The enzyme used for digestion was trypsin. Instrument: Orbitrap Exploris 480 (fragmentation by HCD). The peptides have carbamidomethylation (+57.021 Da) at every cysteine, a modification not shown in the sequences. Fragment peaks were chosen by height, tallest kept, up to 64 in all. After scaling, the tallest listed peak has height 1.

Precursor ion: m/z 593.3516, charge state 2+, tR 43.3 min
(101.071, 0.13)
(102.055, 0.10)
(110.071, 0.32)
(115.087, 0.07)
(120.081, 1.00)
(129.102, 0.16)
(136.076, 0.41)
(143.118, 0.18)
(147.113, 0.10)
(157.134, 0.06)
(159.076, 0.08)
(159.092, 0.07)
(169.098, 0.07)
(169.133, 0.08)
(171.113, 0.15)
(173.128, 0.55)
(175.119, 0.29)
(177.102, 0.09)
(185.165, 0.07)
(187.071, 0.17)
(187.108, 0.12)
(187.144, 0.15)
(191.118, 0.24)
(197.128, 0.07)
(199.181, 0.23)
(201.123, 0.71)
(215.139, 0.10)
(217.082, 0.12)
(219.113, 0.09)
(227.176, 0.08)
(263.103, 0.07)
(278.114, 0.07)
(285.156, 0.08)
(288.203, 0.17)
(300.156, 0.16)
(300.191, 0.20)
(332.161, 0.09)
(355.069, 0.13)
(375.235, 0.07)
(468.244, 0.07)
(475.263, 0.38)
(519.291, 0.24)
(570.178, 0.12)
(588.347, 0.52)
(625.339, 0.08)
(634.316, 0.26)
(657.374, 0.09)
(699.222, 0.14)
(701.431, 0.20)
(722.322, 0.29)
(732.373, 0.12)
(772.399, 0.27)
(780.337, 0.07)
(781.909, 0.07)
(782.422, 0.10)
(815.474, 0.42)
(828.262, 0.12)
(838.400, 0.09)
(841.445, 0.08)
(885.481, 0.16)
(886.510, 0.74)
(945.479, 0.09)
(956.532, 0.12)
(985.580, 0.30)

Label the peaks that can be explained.
mz,ion
173.128,a_2
175.119,y_1
201.123,b_2
285.156,internal VAN
300.191,b_3
468.244,b_5-NH3
475.263,y_4
588.347,y_5
701.431,y_6
815.474,y_7
886.510,y_8
985.580,y_9

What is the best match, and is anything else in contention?
SLVANLISVNR 0.99